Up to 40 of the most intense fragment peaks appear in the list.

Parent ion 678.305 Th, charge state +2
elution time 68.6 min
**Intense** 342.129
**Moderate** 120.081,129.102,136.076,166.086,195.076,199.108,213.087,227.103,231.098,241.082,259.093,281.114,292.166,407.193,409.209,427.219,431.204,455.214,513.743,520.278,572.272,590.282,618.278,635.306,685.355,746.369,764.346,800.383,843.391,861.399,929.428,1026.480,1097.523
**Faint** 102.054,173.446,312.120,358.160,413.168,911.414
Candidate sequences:
1) EEAPEDLYKDF (prob. 0.99)
Modifications: none
Molecular formula: C61H86N12O23
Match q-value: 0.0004
Source protein: Vascular endothelial growth factor receptor 2 (KDR, P35968)
Neutral mass: 1354.595 Da
Stretches of unproven order: none
Peak identities:
102.054,a(1)
120.081,immonium F
136.076,immonium Y
166.086,y(1)
199.108,PE-CO internal
227.103,PE internal
231.098,a(2)
241.082,b(2)-H2O
259.093,b(2)
281.114,y(2)
292.166,YK internal
312.120,b(3)-H2O
342.129,PED internal
358.160,EDL internal
407.193,YKD internal
409.209,y(3)
413.168,APED internal
455.214,PEDL internal
513.743,y(8)++
520.278,DLYK internal
572.272,y(4)
618.278,PEDLY internal
685.355,y(5)
746.369,PEDLYK internal
800.383,y(6)
911.414,y(7)-H2O
929.428,y(7)
1026.480,y(8)
1097.523,y(9)

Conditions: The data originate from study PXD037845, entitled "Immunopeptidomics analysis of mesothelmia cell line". Derived from Homo sapiens. Protease: none. Measurements were performed with Orbitrap Fusion as the instrument.